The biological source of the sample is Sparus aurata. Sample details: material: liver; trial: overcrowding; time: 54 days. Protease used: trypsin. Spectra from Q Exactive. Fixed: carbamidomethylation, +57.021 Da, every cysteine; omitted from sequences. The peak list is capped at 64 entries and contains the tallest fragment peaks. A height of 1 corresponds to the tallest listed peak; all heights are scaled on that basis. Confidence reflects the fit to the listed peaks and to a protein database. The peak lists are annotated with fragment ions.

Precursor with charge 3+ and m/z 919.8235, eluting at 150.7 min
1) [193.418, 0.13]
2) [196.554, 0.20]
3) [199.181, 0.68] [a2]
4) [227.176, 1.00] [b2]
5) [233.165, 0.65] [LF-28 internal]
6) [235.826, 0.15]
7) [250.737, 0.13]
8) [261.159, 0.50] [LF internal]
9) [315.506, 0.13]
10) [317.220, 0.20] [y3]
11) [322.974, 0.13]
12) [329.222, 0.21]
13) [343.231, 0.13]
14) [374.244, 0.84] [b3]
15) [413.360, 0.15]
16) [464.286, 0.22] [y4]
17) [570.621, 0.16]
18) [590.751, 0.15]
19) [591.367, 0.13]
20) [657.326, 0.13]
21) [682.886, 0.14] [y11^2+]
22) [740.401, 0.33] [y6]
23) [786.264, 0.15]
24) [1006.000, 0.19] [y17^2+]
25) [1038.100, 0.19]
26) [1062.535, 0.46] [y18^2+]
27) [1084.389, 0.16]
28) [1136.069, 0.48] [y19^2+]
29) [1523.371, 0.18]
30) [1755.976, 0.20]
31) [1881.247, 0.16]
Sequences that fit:
#1 ILFIFIDSDVDDNQRILEFFGLK 90%
PTMs: none
Chemical formula: C130H197N29O37
Calculated mass: 2756.4425 Da
Error: +2.2 ppm
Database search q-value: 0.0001